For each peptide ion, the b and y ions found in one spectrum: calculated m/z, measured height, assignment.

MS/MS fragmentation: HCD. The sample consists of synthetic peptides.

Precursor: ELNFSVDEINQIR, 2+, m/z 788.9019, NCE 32
[1334.67,19] [y11]
[1220.63,29] [y10]
[1073.56,100] [y9]
[986.53,50] [y8]
[887.46,88] [y7]
[805.37,1] [b7]
[772.43,36] [y6]
[643.39,21] [y5]
[591.28,1] [b5]
[530.30,28] [y4]
[504.25,4] [b4]
[416.26,8] [y3]
[357.18,29] [b3]
[288.20,9] [y2]
[243.13,18] [b2]
[175.12,19] [y1]

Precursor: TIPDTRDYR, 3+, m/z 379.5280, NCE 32
[609.31,1] [y4]
[518.26,1] [y8(2+)]
[461.72,34] [y7(2+)]
[453.21,13] [y3]
[427.22,2] [b4]
[413.20,9] [y6(2+)]
[355.68,100] [y5(2+)]
[338.18,96] [y2]
[305.16,1] [y4(2+)]
[227.11,1] [y3(2+)]
[215.14,8] [b2]
[175.12,24] [y1]

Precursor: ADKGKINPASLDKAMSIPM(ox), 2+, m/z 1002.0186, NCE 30
[982.53,4] [b10]
[895.50,4] [b9]
[870.97,2] [b17(2+)]
[824.46,2] [b8]
[814.43,6] [b16(2+)]
[727.41,8] [b7]
[705.39,2] [b14(2+)]
[613.37,8] [b6]
[500.28,7] [b5]
[372.19,5] [b4]
[263.11,100] [y2]
[166.05,18] [y1]

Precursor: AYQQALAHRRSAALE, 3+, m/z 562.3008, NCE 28
[807.43,7] [y14(2+)]
[769.42,8] [b14(2+)]
[725.90,100] [y13(2+)]
[712.88,4] [b13(2+)]
[677.36,1] [b12(2+)]
[675.35,1] [b6]
[661.87,51] [y12(2+)]
[597.84,20] [y11(2+)]
[562.32,55] [y10(2+)]
[505.78,6] [y9(2+)]
[491.22,1] [b4]
[470.26,1] [y8(2+)]
[401.73,1] [y7(2+)]
[363.17,4] [b3]
[261.14,1] [y2]
[235.11,15] [b2]
[148.06,8] [y1]

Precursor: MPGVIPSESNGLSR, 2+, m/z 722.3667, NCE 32
[1312.69,3] [y13]
[1215.63,8] [y12]
[1158.61,2] [y11]
[1059.54,22] [y10]
[946.46,100] [y9]
[898.43,1] [b9]
[849.41,4] [y8]
[762.37,1] [y7]
[656.85,4] [y13(2+)]
[633.33,5] [y6]
[595.33,1] [b6]
[546.30,1] [y5]
[530.28,2] [y10(2+)]
[498.27,9] [b5]
[473.73,5] [y9(2+)]
[432.26,1] [y4]
[385.19,19] [b4]
[286.12,10] [b3]
[262.15,1] [y2]
[229.10,4] [b2]
[175.12,2] [y1]

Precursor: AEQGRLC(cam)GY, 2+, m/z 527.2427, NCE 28
[982.44,4] [y8]
[872.40,13] [b8]
[853.40,100] [y7]
[815.38,20] [b7]
[725.34,65] [y6]
[668.32,4] [y5]
[655.35,9] [b6]
[542.27,9] [b5]
[512.22,2] [y4]
[491.72,4] [y8(2+)]
[436.71,2] [b8(2+)]
[427.20,16] [y7(2+)]
[408.20,2] [b7(2+)]
[399.13,10] [y3]
[329.15,5] [b3]
[328.18,1] [b6(2+)]
[239.10,28] [y2]
[201.09,39] [b2]
[182.08,19] [y1]

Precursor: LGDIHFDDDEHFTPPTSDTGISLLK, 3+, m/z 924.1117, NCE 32
[1542.65,7] [b13]
[1476.79,5] [y14]
[1441.60,5] [b12]
[1329.73,20] [y13]
[1294.53,11] [b11]
[1228.68,93] [y12]
[1186.56,3] [y21(2+)]
[1157.47,47] [b10]
[1131.63,31] [y11]
[1118.03,2] [y20(2+)]
[1099.47,2] [b20(2+)]
[1034.57,8] [y10]
[1028.43,20] [b9]
[933.53,8] [y9]
[913.41,7] [b8]
[846.49,4] [y8]
[820.35,2] [b14(2+)]
[798.38,9] [b7]
[771.83,18] [b13(2+)]
[731.47,16] [y7]
[721.30,17] [b12(2+)]
[683.35,12] [b6]
[647.77,59] [b11(2+)]
[630.42,6] [y6]
[614.84,100] [y12(2+)]
[579.24,1] [b10(2+)]
[573.40,2] [y5]
[566.32,17] [y11(2+)]
[536.28,30] [b5]
[460.31,14] [y4]
[399.22,1] [b4]
[373.28,6] [y3]
[286.14,39] [b3]
[260.20,14] [y2]
[171.11,7] [b2]
[147.11,15] [y1]